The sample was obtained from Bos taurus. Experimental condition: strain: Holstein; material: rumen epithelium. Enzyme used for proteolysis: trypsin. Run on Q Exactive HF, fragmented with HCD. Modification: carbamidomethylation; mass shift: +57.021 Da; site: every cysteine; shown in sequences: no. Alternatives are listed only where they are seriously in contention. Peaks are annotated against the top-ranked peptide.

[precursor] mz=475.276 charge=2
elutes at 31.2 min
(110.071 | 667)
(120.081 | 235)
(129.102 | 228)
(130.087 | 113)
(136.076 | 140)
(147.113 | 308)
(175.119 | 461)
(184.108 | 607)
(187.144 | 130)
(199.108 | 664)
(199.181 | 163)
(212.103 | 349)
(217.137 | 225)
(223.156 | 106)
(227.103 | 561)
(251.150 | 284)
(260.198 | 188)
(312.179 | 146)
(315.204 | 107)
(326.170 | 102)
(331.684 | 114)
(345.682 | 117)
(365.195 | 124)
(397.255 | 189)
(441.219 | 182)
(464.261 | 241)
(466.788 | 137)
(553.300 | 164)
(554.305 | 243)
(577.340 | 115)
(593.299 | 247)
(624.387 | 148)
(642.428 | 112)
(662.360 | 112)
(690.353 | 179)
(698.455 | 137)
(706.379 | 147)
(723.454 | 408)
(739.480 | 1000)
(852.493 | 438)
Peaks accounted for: 147.113 [y1 +K], 260.198 [y2 +I], 397.255 [y3 +H], 624.387 [y5 +NL], 723.454 [y6 +V], 852.493 [y7 +E], 227.103 [b2 +PE], 326.170 [b3 +V], 553.300 [b5 +NL], 690.353 [b6 +H], 345.682 [b6 2+], 129.102 [y1-H2O], 130.087 [y1-NH3], 199.108 [a2], 662.360 [a6], 223.156 [internal-LH-CO], 251.150 [internal-LH], 365.195 [internal-NLH], 464.261 [internal-VNLH], 110.071 [imm(H)]
Possible peptides: {"PEVNLHIK": "99%"}
Calculated monoisotopic mass: 948.5393 Da
Bond coverage: 6 of 7
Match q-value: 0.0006
Source protein: UDP-glucuronosyltransferase (UGT1A6, F6RHS8)
Neutral mass: 948.537 Da